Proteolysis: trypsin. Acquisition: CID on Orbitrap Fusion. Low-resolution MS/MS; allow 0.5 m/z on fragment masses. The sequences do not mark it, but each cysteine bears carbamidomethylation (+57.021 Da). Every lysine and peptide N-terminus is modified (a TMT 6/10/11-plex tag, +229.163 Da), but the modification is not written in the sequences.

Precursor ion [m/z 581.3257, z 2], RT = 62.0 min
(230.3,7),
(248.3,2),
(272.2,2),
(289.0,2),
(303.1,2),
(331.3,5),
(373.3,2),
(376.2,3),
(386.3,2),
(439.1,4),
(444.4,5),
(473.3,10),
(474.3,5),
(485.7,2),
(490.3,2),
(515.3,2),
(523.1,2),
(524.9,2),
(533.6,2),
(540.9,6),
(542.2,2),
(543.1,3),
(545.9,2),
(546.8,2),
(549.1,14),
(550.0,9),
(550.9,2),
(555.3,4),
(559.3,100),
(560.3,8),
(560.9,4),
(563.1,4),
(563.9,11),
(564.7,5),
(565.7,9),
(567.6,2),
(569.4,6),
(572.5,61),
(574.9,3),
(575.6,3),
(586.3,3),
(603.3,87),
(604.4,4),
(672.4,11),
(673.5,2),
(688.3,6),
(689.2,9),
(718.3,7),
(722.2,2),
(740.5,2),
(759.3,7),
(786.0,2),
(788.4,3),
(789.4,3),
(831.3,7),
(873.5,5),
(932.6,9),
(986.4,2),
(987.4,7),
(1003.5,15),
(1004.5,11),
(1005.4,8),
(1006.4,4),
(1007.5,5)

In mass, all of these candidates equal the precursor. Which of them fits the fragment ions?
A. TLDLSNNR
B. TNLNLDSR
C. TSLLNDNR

A
Ion matches (b and y): 12 for A, 7 for B and 5 for C.

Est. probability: 0.99
Marked peaks:
y2 289.0
y5 603.3
y6 718.3
y7 831.3
b3 559.3
b4 672.4
b5 759.3
b6 873.5
b7 987.4
y5-NH3 586.3
a1 303.1
prec-H2O++ 572.5
b3 M+1 560.3
y5 M+1 604.4
b4 M+1 673.5